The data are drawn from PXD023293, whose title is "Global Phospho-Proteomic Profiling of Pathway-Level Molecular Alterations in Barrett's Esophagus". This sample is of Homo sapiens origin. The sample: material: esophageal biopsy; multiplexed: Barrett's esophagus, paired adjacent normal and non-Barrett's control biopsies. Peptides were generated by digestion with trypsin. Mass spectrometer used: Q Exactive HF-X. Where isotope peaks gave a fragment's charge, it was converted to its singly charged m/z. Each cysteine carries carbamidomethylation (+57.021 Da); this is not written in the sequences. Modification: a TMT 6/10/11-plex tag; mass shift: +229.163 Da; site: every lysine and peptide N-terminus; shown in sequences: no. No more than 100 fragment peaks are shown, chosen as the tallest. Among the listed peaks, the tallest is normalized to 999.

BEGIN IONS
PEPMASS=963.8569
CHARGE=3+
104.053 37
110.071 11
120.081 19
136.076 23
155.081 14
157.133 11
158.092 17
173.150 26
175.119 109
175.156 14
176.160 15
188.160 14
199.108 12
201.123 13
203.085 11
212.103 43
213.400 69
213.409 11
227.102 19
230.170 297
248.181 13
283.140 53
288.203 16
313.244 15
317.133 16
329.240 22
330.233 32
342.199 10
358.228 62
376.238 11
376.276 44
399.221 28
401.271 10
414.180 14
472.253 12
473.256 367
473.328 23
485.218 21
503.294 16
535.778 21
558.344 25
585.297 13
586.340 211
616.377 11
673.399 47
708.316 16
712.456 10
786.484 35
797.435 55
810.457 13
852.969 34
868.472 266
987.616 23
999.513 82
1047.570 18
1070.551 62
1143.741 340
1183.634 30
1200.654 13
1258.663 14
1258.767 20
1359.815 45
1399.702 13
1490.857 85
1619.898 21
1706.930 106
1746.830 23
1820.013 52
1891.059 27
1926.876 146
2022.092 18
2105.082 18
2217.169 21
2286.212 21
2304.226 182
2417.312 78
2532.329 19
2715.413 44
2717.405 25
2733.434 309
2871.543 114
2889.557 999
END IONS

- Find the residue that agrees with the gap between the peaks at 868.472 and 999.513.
  Between the peaks lies a gap of 131.041, matching methionine (M), for which the residue mass is 131.040.

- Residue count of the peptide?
  Number of residues: 22.

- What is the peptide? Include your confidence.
  #1 QDLPNAMAISEMTDKLGLQSLR (99%)

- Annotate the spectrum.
  104.053 = imm. M | 158.092 = y1-NH3 | 175.119 = y1 | 201.123 = internal-IS | 203.085 = internal-AM | 212.103 = internal-PN | 230.170 = tag ion | 283.140 = internal-PNA | 288.203 = y2 | 330.233 = a1 | 358.228 = b1 | 414.180 = internal-PNAM | 473.256 = b2 | 485.218 = internal-PNAMA | 503.294 = y4 | 558.344 = a3 | 586.340 = b3 | 616.377 = y5 | 673.399 = y6 | 786.484 = y7 | 797.435 = b5 | 810.457 = y12++ | 868.472 = b6 | 999.513 = b7 | 1070.551 = b8 | 1143.741 = y8 | 1183.634 = b9 | 1200.654 = y20-NH3++ | 1258.767 = y9 | 1359.815 = y10 | 1399.702 = b11 | 1490.857 = y11 | 1619.898 = y12 | 1706.930 = y13 | 1746.830 = b14 | 1820.013 = y14 | 1891.059 = y15 | 2022.092 = y16 | 2217.169 = b16 | 2286.212 = y19-H2O | 2304.226 = y19 | 2417.312 = y20 | 2532.329 = y21 | 2889.557 = precursor

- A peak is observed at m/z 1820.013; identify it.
  For m/z 1820.013, the assignment is y14: the last 14 residues (ISEMTDKLGLQSLR), charge 1+.